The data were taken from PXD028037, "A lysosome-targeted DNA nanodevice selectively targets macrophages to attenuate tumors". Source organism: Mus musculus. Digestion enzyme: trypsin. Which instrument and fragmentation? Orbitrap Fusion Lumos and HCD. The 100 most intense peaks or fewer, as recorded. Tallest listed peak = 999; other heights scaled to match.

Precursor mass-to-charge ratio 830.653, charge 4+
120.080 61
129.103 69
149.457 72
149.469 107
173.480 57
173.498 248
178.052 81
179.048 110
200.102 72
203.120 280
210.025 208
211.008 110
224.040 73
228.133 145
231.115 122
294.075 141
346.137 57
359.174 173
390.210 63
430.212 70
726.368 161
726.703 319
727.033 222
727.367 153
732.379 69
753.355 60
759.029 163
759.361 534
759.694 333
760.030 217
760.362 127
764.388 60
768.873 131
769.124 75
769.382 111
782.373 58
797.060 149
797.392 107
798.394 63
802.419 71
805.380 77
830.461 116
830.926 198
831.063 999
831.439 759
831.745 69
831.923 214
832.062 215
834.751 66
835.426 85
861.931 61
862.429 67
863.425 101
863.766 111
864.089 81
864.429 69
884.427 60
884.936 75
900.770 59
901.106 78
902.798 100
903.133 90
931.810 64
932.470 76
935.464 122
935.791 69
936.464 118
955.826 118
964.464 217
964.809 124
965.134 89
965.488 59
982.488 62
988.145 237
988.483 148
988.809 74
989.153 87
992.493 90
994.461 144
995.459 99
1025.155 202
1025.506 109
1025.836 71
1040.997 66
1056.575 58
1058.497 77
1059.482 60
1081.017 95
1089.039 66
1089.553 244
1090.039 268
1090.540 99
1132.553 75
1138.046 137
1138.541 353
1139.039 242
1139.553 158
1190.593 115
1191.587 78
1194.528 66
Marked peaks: y3 390.210, y9 994.461, y11 1190.593, y18 2+ 1040.997, y20 2+ 1138.046, y20 3+ 759.029, y23 3+ 863.425, b2 231.115, b3 359.174, b4 430.212, b9 932.470, y19-NH3 2+ 1081.017, y20-H3PO4 2+ 1089.039, a2 203.120, F immonium 120.080, y23 3+ isotope 863.766, y9 isotope 995.459, y20 2+ isotope 1138.541, y20 2+ 2nd isotope 1139.039, y11 isotope 1191.587
Possible peptides:
1. MVQASSQSLLPPAQDRPRS(+79.97)PVPSAFSDQSR - 40%
2. another sequence or form - 60%
Neutral mass: 3318.583 Da